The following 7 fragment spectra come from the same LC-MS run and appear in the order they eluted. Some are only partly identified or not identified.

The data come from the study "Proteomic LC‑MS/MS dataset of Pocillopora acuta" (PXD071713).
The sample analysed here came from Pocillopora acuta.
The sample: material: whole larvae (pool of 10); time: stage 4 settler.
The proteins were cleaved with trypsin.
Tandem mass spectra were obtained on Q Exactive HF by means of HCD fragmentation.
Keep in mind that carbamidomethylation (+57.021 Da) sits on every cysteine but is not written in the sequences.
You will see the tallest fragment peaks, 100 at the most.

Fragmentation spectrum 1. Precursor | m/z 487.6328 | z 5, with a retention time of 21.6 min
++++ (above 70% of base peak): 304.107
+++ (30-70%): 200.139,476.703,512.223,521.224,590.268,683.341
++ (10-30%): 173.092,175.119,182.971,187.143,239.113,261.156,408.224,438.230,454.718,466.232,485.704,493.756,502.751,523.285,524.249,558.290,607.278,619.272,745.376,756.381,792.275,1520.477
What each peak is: {"261.16": "y2", "408.22": "y3", "466.23": "y8^2", "558.29": "y10^2", "485.70": "b9^2", "521.22": "b10^2", "590.27": "b16^3", "619.27": "b17^3", "476.70": "b9-H2O^2", "512.22": "b10-H2O^2"}
Proposed sequence: IDHAHHDGSAYNALHESVAFNK via the M+1 peak - 85%

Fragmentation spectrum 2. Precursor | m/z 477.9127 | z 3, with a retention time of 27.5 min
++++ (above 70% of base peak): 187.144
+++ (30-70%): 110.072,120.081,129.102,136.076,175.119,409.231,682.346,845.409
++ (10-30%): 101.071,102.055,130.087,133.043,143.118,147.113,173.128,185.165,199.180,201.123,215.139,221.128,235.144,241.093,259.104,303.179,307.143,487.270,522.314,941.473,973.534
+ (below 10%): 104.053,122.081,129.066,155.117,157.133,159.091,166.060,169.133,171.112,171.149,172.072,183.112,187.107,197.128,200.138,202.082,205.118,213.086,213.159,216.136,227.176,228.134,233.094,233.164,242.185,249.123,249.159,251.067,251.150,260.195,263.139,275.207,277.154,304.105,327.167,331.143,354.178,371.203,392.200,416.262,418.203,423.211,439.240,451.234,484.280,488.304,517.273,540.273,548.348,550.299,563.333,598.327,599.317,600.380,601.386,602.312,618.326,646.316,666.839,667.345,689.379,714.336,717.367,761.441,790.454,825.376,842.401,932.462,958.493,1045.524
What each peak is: {"175.12": "y1", "409.23": "y3", "205.12": "y3^2", "522.31": "y4", "682.35": "y5", "845.41": "y6", "423.21": "y6^2", "958.49": "y7", "1045.52": "y8", "215.14": "b2", "392.20": "y3-NH3", "941.47": "y7-NH3", "197.13": "b2-H2O", "187.14": "a2", "241.09": "internal GNS-H2O", "259.10": "internal GNS", "110.07": "imm(H)", "133.04": "imm(C(cam))", "136.08": "imm(Y)"}
Proposed sequence: TLGNSLYCLPHR via the M+1 peak - 99%

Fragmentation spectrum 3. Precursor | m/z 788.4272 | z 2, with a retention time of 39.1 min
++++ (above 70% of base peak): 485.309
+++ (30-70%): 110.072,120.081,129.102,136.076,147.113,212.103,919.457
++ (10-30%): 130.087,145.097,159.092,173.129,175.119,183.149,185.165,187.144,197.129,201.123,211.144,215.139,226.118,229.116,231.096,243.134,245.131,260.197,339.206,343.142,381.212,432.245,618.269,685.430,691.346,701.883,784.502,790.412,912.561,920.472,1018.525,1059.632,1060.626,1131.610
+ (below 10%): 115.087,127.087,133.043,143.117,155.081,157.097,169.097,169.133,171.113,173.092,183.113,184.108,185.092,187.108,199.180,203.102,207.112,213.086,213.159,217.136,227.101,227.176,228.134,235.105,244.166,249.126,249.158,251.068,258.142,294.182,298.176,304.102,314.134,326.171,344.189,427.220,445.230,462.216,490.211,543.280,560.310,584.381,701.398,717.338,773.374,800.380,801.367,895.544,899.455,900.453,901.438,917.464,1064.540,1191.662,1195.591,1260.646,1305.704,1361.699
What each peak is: {"147.11": "y1", "260.20": "y2", "485.31": "y4", "584.38": "y5", "685.43": "y6", "784.50": "y7", "912.56": "y8", "1059.63": "y9", "701.40": "y12^2", "173.09": "b2", "129.10": "y1-H2O", "130.09": "y1-NH3", "895.54": "y8-NH3", "155.08": "b2-H2O", "145.10": "a2", "298.18": "internal TVP", "339.21": "internal PQL", "120.08": "imm(F)", "1060.63": "y9+i"}
Proposed sequence: TAPNMFQVTVPQLK via the M+2 peak - 70%; or TAPN[Deamidated]MFQVTVPQLK via the M+1 peak - 25%
Either deamidation, or the instrument picked a heavier isotope.

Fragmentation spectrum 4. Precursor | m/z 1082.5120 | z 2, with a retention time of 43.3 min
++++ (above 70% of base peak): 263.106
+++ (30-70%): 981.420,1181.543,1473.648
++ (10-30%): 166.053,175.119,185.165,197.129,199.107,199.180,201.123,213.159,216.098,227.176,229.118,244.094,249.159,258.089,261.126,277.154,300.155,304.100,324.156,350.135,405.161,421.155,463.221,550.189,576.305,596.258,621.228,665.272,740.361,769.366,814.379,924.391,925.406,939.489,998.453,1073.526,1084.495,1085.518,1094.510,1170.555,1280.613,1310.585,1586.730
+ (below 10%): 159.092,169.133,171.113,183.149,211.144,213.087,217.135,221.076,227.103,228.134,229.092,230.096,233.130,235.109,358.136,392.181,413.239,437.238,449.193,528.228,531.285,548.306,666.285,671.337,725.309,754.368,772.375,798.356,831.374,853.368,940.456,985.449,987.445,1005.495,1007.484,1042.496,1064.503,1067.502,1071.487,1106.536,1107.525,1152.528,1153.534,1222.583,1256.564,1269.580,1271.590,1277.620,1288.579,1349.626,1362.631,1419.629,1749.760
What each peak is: {"175.12": "y1", "449.19": "y3", "596.26": "y4", "725.31": "y5", "853.37": "y6", "924.39": "y7", "981.42": "y8", "1094.51": "y9", "1181.54": "y10", "1310.59": "y11", "1473.65": "y12", "1586.73": "y13", "227.18": "b2", "413.24": "b4", "576.31": "b5", "199.18": "a2", "548.31": "a5", "300.16": "internal LAD", "350.14": "internal ADY", "392.18": "internal DYL", "463.22": "internal LADY"}
Proposed sequence: ILADYLYESIGAQEFCNR via the M+2 peak - 99%

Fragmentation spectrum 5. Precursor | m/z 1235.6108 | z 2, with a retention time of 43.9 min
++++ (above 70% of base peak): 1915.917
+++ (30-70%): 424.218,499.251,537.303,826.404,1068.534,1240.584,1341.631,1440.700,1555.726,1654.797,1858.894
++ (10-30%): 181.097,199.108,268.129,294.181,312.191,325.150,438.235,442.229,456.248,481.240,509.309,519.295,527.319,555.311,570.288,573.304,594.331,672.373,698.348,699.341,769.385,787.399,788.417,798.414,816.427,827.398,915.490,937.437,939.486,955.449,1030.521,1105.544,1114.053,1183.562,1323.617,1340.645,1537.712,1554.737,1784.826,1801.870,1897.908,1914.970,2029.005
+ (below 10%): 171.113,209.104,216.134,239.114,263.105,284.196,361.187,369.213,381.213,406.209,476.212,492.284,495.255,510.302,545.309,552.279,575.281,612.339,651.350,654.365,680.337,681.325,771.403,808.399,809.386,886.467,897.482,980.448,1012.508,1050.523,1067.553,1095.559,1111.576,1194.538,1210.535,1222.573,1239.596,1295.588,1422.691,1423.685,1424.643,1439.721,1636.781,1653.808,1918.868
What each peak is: {"499.25": "y4", "570.29": "y5", "698.35": "y6", "769.39": "y7", "826.40": "y8", "955.45": "y9", "1068.53": "y10", "1183.56": "y11", "1240.58": "y12", "1341.63": "y13", "1440.70": "y14", "1555.73": "y15", "1654.80": "y16", "1801.87": "y17", "1858.89": "y18", "1915.92": "y19", "2029.01": "y20", "1114.05": "y22^2", "442.23": "b5", "555.31": "b6", "612.34": "b7", "816.43": "b9", "915.49": "b10", "1030.52": "b11", "1105.54": "b23^2", "481.24": "y4-H2O", "552.28": "y5-H2O", "680.34": "y6-H2O", "681.33": "y6-NH3", "808.40": "y8-H2O", "809.39": "y8-NH3", "937.44": "y9-H2O", "1050.52": "y10-H2O", "1222.57": "y12-H2O", "1323.62": "y13-H2O", "1422.69": "y14-H2O", "1423.69": "y14-NH3", "1537.71": "y15-H2O", "1636.78": "y16-H2O", "1784.83": "y17-NH3", "1897.91": "y19-H2O", "424.22": "b5-H2O", "537.30": "b6-H2O", "594.33": "b7-H2O", "651.35": "b8-H2O", "798.41": "b9-H2O", "897.48": "b10-H2O", "1012.51": "b11-H2O", "1111.58": "b12-H2O", "216.13": "a3", "527.32": "a6", "171.11": "internal IG", "181.10": "internal PT-H2O", "199.11": "internal PT", "209.10": "internal AH", "239.11": "internal HT", "294.18": "internal PTI-H2O", "312.19": "internal PTI", "361.19": "internal GGFV", "369.21": "internal PTIG", "573.30": "internal PTIGGF"}
Proposed sequence: VGSPTIGGFVDVTGDLQ[Deamidated]GAQAHTEL - 98%

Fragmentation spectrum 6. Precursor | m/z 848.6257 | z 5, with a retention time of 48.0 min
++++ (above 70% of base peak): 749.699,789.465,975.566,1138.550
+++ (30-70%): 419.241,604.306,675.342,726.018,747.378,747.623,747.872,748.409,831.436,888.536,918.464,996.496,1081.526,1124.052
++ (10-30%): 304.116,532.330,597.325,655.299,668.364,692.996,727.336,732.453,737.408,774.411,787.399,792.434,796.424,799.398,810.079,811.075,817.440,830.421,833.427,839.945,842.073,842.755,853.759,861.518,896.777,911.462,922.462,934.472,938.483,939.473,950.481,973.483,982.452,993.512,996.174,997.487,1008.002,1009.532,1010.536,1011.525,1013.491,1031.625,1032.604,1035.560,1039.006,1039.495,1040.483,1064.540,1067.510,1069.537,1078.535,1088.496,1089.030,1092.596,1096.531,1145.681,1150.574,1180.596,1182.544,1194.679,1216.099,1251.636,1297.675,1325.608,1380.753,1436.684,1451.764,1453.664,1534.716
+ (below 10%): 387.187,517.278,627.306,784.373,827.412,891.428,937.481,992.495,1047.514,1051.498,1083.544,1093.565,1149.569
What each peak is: {"517.28": "y4", "604.31": "y5", "675.34": "y6", "774.41": "y7", "831.44": "y8", "918.46": "y9", "1081.53": "y10", "1138.55": "y11", "1251.64": "y12", "939.47": "y18^2", "1010.54": "y28^3", "982.45": "b17^2", "655.30": "b17^3", "1039.01": "b18^2", "693.00": "b18^3", "726.02": "b19^3", "1124.05": "b20^2", "749.70": "b20^3", "1180.60": "b21^2", "787.40": "b21^3", "1216.10": "b22^2", "811.08": "b22^3", "853.76": "b23^3", "896.78": "b24^3", "934.47": "b25^3", "996.17": "b27^3", "387.19": "internal SDLA"}
Proposed sequence: HEAFESDLAAHQDRVEQIVAIAQELNALGYSGVASVNER via the M+2 peak - 95%

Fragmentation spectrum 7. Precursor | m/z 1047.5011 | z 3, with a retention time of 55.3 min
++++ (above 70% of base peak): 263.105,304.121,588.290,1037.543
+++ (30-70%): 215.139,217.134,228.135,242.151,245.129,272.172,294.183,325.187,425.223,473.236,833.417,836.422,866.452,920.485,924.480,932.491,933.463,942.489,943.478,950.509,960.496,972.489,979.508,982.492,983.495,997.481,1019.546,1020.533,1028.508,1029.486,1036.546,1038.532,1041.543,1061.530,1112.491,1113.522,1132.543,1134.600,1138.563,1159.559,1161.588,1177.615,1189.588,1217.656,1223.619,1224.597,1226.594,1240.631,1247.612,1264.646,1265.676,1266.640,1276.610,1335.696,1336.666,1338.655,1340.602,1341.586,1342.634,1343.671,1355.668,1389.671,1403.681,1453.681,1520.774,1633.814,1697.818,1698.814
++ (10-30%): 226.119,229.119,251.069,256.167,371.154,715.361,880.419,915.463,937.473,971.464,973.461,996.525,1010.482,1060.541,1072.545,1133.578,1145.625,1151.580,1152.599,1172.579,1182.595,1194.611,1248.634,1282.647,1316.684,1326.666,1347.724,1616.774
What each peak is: {"833.42": "y7", "932.49": "y8", "1060.54": "y9", "1189.59": "y10", "1336.67": "y11", "920.49": "b8", "1019.55": "b9", "1182.60": "b10", "1616.77": "b14", "915.46": "y8-NH3", "1172.58": "y10-NH3"}
Proposed sequence: HIQEALLDVYGDFDWFEQVTVDHFSK via the M+2 peak - 85%